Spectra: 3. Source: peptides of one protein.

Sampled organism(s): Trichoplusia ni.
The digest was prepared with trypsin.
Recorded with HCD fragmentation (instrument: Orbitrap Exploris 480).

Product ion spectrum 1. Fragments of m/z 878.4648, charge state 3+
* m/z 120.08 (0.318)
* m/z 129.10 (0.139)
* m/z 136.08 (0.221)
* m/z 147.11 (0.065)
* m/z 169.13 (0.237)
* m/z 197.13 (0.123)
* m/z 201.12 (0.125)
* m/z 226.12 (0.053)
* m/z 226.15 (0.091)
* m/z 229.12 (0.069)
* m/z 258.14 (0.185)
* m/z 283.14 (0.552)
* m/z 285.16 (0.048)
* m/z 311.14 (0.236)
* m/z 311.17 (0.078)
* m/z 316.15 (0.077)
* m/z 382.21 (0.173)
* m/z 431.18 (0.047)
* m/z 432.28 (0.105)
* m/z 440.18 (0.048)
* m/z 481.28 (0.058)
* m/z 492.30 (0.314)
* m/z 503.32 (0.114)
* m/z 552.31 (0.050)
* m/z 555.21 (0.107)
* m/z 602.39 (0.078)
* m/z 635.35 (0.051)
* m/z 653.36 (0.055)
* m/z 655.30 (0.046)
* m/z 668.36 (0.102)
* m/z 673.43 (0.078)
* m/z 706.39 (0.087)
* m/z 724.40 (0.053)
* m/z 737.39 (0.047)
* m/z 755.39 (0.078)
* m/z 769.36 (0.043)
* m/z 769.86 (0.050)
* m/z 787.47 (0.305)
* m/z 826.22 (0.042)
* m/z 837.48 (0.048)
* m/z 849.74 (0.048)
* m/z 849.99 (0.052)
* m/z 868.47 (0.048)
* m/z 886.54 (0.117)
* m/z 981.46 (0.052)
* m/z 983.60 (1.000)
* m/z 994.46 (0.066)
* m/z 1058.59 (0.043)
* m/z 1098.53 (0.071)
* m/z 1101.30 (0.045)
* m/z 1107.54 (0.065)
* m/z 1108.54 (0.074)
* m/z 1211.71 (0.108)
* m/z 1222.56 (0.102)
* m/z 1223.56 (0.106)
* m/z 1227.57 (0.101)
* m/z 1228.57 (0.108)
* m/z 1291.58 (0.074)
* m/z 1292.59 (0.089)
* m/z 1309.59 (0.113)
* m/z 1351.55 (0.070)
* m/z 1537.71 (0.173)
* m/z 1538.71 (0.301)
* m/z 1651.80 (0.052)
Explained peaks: 147.11 y1, 432.28 y4, 503.32 y5, 602.39 y6, 673.43 y7, 787.47 y8, 886.54 y9, 983.60 y10, 492.30 y10^2, 1211.71 y12, 311.14 b2, 440.18 b3, 555.21 b4, 994.46 b8, 1107.54 b9, 1222.56 b10, 1309.59 b11, 655.30 b11^2, 1537.71 b13, 769.36 b13^2, 129.10 y1-H2O, 1291.58 b11-H2O, 283.14 a2, 169.13 internal PV-CO, 197.13 internal PV, 201.12 internal SL, 226.15 internal PK, 229.12 internal DL, 285.16 internal VNA, 311.17 internal PVN, 316.15 internal LDS, 382.21 internal PVNA, 431.18 internal DLDS, 481.28 internal PVNAV, 552.31 internal PVNAVA, 668.36 internal PKVDLD, 120.08 Imm-F, 136.08 Imm-Y, 769.86 b13^2+i, 1108.54 b9+i, 1223.56 b10+i, 1292.59 b11-H2O+i, 1538.71 b13+i
Top candidate: FYEDPKVDLDSLDIPVNAVATALK - 99%

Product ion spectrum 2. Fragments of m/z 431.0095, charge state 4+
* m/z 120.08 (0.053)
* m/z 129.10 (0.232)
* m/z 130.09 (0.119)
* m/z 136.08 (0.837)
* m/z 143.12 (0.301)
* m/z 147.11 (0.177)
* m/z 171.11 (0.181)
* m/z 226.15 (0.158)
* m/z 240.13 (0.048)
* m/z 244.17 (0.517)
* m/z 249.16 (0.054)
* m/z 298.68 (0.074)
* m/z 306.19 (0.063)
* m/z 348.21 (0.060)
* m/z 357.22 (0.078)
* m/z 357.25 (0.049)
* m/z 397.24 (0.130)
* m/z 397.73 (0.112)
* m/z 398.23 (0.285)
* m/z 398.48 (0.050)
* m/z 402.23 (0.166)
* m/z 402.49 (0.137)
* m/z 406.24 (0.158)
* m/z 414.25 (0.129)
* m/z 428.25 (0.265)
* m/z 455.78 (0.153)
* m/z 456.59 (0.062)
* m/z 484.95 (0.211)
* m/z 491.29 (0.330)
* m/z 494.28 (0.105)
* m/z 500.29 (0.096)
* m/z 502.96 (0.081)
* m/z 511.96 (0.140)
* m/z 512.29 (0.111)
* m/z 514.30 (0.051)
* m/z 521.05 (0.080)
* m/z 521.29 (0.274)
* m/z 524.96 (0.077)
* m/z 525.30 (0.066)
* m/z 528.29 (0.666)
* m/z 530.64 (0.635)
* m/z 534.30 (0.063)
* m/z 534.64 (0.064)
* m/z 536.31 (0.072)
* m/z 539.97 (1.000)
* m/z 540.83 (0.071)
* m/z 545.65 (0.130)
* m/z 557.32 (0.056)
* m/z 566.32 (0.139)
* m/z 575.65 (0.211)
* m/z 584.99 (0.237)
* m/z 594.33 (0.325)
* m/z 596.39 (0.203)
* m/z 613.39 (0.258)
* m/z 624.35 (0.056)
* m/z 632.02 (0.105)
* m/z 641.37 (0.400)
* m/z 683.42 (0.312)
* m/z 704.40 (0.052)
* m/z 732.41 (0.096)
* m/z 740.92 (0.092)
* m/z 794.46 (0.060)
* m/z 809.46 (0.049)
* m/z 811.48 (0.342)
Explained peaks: 147.11 y1, 244.17 y2, 596.39 y5, 683.42 y6, 491.29 y9^2, 540.83 y10^2, 357.22 b3, 414.25 b4, 528.29 b5, 641.37 b6, 811.48 b8, 406.24 b8^2, 455.78 b9^2, 129.10 y1-H2O, 130.09 y1-NH3, 226.15 y2-H2O, 624.35 b6-NH3, 794.46 b8-NH3, 397.24 b8-H2O^2, 397.73 b8-NH3^2, 500.29 a5
Top candidate: RSLGNLVAVQSPRVPK - 99%

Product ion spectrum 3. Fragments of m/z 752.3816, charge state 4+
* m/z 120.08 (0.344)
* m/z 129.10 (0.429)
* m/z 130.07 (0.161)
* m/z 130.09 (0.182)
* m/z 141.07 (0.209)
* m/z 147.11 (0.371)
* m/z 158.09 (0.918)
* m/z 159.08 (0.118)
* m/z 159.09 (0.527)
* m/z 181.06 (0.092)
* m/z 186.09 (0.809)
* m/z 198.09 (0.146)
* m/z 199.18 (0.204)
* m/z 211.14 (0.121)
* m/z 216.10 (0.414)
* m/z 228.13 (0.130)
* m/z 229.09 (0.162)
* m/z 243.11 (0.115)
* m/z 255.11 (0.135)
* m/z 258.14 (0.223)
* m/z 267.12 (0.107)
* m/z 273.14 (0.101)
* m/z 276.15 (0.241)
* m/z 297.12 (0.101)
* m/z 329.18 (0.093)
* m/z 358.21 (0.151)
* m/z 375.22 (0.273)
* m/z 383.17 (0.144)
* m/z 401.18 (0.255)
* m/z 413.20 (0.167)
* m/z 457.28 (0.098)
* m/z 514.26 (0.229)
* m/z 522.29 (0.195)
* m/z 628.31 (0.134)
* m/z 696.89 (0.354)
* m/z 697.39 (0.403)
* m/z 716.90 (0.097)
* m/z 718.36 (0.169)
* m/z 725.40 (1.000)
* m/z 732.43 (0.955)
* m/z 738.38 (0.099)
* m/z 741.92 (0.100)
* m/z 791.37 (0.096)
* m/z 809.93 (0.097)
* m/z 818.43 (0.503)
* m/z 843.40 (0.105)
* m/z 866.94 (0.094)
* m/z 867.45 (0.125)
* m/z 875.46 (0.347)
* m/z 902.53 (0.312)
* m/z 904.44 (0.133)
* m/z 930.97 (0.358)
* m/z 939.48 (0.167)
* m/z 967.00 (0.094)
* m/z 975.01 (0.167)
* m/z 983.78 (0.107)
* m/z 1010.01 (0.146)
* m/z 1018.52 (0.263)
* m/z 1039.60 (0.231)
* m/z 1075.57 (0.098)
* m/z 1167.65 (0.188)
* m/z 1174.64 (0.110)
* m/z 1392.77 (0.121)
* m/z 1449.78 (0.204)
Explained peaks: 147.11 y1, 276.15 y2, 375.22 y3, 522.29 y4, 732.43 y6, 902.53 y8, 1039.60 y9, 1167.65 y11, 1392.77 y13, 696.89 y13^2, 1449.78 y14, 725.40 y14^2, 818.43 y15^2, 875.46 y16^2, 939.48 y17^2, 975.01 y18^2, 1018.52 y19^2, 186.09 b2, 401.18 b4, 514.26 b5, 628.31 b6, 843.40 b8, 129.10 y1-H2O, 130.09 y1-NH3, 258.14 y2-H2O, 809.93 y15-NH3^2, 866.94 y16-NH3^2, 930.97 y17-NH3^2, 1010.01 y19-NH3^2, 255.11 b3-H2O, 383.17 b4-H2O, 158.09 a2, 141.07 internal AS-H2O, 159.08 internal AS, 198.09 internal SQ-H2O, 211.14 internal IP, 216.10 internal SQ, 228.13 internal IN, 229.09 internal NN, 243.11 internal QN, 329.18 internal SQI, 358.21 internal PLF, 457.28 internal PLFV, 120.08 Imm-F, 159.09 Imm-W, 697.39 y13^2+i, 867.45 y16-NH3^2+i
Top candidate: NASQINNTQSAQNWGPQGAHGIPLFVEK - 90%

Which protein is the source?
Rho GTPase-activating protein 190 isoform X1 (LOC113498072, A0A7E5VZJ4).